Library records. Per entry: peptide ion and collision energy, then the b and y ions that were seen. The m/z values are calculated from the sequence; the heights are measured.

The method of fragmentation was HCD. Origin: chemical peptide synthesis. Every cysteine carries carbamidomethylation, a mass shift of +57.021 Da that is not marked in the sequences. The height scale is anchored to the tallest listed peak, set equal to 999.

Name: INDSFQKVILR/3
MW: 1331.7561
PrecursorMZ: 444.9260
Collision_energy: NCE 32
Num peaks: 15
175.119 294 y1
228.134 84 b2
288.203 140 y2
378.758 36 y6²⁺
401.287 327 y3
452.292 91 y7²⁺
495.808 357 y8²⁺
500.355 433 y4
553.322 449 y9²⁺
610.343 999 y10²⁺
628.450 319 y5
756.509 254 y6
903.577 106 y7
932.484 24 b8
990.609 79 y8

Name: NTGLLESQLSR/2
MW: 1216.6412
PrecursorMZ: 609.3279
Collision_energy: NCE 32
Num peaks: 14
175.119 232 y1
216.098 705 b2
262.151 158 y2
273.119 390 b3
375.235 88 y3
386.203 142 b4
416.730 28 y7²⁺
499.287 31 b5
503.294 124 y4
590.326 593 y5
719.368 746 y6
832.452 999 y7
945.536 206 y8
1002.558 875 y9

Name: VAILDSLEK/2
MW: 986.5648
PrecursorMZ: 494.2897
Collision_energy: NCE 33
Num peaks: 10
147.113 165 y1
171.113 619 b2
276.155 91 y2
389.239 72 y3
409.237 70 y7²⁺
476.271 276 y4
591.298 539 y5
704.383 999 y6
817.467 893 y7
888.504 597 y8

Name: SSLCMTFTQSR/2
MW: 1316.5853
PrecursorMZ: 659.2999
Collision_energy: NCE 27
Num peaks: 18
175.071 95 b2
175.119 105 y1
262.151 128 y2
288.155 86 b3
390.210 139 y3
448.186 183 b4
491.257 354 y4
515.726 248 y8²⁺
572.268 130 y9²⁺
579.227 35 b5
615.784 19 y10²⁺
638.326 546 y5
680.274 32 b6
739.373 957 y6
827.343 8 b7
870.414 999 y7
1030.444 875 y8
1143.529 96 y9

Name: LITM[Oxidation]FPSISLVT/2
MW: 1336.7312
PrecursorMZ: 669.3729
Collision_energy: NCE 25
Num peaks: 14
120.066 374 y1
219.134 829 y2
227.175 173 b2
328.223 53 b3
419.250 101 y4
475.258 136 b4
622.327 378 b5
716.419 224 y7
719.380 81 b6
806.412 164 b7
919.496 372 b8
1006.528 690 b9
1119.612 999 b10
1218.680 91 b11